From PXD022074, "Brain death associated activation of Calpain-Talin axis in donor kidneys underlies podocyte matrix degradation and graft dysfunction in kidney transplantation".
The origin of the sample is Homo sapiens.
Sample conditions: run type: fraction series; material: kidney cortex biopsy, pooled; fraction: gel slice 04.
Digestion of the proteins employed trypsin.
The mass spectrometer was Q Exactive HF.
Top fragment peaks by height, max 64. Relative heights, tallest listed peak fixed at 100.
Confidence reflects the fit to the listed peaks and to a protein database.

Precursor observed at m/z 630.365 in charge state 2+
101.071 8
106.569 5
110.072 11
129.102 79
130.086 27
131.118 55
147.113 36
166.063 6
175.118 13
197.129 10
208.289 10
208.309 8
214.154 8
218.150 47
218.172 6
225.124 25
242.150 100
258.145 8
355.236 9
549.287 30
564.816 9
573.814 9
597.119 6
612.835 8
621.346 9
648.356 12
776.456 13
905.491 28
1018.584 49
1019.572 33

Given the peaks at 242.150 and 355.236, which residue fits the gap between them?
gap=113.086; residue=leucine or isoleucine (L/I); residue mass=113.084

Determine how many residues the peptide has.
The peptide is 11 residues long.

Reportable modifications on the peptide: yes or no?
No, nothing to report.

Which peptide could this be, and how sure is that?
1. LQLEKVTTEAK: very strong, 99%

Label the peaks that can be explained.
101.071,Q immonium
129.102,y1-H2O
130.086,y1-NH3
147.113,y1
214.154,a2
218.150,y2
225.124,b2-NH3
242.150,b2
258.145,internal EK
355.236,b3
549.287,y5
564.816,y10-H2O++
573.814,y10++
648.356,y6
776.456,y7
905.491,y8
1018.584,y9

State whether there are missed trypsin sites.
The number of missed sites is 1: after K5.

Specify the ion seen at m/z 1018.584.
You are looking at y9 at m/z 1018.584, which corresponds to the last 9 residues (LEKVTTEAK), charge 1+.